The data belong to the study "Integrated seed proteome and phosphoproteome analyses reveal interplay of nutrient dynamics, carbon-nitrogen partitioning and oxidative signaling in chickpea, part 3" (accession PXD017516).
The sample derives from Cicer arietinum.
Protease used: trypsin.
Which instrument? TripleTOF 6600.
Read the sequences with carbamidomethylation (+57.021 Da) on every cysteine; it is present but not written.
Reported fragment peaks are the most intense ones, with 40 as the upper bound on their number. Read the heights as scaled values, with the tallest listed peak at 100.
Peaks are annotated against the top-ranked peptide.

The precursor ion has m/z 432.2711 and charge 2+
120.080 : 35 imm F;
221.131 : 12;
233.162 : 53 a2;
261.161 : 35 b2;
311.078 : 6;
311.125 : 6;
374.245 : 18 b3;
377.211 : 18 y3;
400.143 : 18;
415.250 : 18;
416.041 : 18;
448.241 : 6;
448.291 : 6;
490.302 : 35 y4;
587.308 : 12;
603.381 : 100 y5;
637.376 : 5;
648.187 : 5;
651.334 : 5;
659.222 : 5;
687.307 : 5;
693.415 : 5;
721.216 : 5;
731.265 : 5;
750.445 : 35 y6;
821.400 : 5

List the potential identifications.
LFLLTTR
ID confidence: 95%

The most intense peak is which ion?
At m/z 603.381: y5, corresponding to the last 5 residues (LLTTR), charge 1+.

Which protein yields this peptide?
amino-acid N-acetyltransferase (LOC101489253, A0A1S2YY76), residues 556 to 562.

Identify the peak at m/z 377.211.
Identity of m/z 377.211: y3 - the last 3 residues (TTR), charge 1+.